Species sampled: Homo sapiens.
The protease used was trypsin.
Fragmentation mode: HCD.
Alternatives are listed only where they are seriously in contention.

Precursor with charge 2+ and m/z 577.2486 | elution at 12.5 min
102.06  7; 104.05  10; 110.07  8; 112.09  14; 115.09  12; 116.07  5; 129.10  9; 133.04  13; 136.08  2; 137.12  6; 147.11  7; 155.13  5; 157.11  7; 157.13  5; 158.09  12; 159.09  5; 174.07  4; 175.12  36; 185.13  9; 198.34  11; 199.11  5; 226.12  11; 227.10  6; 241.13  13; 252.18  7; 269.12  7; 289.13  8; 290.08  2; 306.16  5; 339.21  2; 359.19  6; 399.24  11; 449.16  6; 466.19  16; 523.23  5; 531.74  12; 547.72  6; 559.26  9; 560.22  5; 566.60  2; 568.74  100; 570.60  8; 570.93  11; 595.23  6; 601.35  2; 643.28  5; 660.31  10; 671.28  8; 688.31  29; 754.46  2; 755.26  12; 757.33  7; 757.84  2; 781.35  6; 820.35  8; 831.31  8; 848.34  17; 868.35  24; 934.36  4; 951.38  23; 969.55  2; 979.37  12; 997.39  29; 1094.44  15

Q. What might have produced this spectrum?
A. {"RELC[Carbamidomethyl]EC[Carbamidomethyl]MR": "99%"}

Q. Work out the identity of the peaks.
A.
  102.06 imm. E
  104.05 imm. M
  112.09 imm. R-NH3
  133.04 imm. C(cam)
  157.11 y1-H2O
  158.09 y1-NH3
  175.12 y1
  269.12 b2-NH3
  289.13 y2-NH3
  290.08 C[Carbamidomethyl]E internal
  306.16 y2
  399.24 b3
  449.16 y3-NH3
  466.19 y3
  559.26 b4
  568.74 precursor-NH3++
  595.23 y4
  660.31 a5
  671.28 b5-NH3
  688.31 b5
  755.26 y5
  820.35 a6
  831.31 b6-NH3
  848.34 b6
  868.35 y6
  951.38 a7
  979.37 b7
  997.39 y7

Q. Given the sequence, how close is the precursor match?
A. Against the calculated m/z of 577.2492, the error is -1.0 ppm.

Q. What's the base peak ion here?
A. That's precursor-NH3++ at m/z 568.74, in other words the whole peptide after loss of ammonia.